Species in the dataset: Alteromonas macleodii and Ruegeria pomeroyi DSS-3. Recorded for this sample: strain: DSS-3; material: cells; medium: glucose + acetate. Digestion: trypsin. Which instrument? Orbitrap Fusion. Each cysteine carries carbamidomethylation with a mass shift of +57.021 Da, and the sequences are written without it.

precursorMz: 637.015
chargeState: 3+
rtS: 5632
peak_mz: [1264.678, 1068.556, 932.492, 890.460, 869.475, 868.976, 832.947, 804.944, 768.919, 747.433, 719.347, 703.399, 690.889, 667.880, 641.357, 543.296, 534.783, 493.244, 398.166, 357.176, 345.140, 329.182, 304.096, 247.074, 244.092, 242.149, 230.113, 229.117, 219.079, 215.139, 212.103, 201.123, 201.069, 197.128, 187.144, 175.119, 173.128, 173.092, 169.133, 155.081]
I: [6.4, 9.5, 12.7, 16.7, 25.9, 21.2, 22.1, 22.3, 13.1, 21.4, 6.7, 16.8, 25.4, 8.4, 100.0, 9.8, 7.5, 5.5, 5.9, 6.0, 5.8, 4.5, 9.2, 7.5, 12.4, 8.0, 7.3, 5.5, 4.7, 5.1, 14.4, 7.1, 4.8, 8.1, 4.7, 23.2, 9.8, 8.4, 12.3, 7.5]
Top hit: ATGADLVPVPLRPENGFR
Match probability: 0.99
Other possibilities: -
Modified residues: none | Elemental formula: C85H137N25O25 | Calculated mass: 1908.0217 Da | Matched intensity: 71% | Organism: Ruegeria pomeroyi | Precursor neutral mass: 1908.023 Da | Order not fixed by the main ion series: A1-T2, P8-V9, P10-R12, P13-F17
Fragment ions:
mz,ion
175.119,y1
719.347,y6
543.296,y9++
641.357,y11++
690.889,y12++
747.433,y13++
804.944,y14++
868.976,y16++
173.092,b2
230.113,b3
1068.556,y9-NH3
534.783,y9-NH3++
1264.678,y11-NH3
155.081,b2-H2O
212.103,b3-H2O
398.166,b5-H2O
169.133,internal VP-CO
197.128,internal VP
201.123,internal DL-CO
229.117,internal DL
244.092,internal EN
345.140,internal TGAD
357.176,internal GADL
869.475,y16++ 13C